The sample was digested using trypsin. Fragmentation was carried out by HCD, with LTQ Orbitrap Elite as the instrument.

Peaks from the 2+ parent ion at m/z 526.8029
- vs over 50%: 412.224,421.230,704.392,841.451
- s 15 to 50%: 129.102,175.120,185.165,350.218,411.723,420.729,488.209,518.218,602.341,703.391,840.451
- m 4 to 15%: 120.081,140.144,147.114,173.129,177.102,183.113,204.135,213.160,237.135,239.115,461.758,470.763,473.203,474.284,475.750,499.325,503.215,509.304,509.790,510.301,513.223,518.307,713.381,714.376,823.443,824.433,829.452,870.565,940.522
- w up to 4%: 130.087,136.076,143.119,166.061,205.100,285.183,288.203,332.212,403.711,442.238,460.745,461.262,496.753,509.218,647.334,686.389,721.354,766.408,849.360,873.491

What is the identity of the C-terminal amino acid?
R, arginine.

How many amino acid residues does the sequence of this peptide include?
Peptide length = 8 residues.

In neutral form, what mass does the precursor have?
1051.591 Da, from (m/z − 1.00728) × 2.

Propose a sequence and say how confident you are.
#1 LVHTQWLR (prob. 99%)

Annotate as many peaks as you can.
703.391,y5
185.165,a2
420.729,y6++
411.723,y6-H2O++
175.120,y1
602.341,y4
840.451,y6
350.218,b3
474.284,y3
213.160,b2
332.212,b3-H2O
288.203,y2
461.262,y7-H2O++

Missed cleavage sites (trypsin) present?
Missed cleavages: none.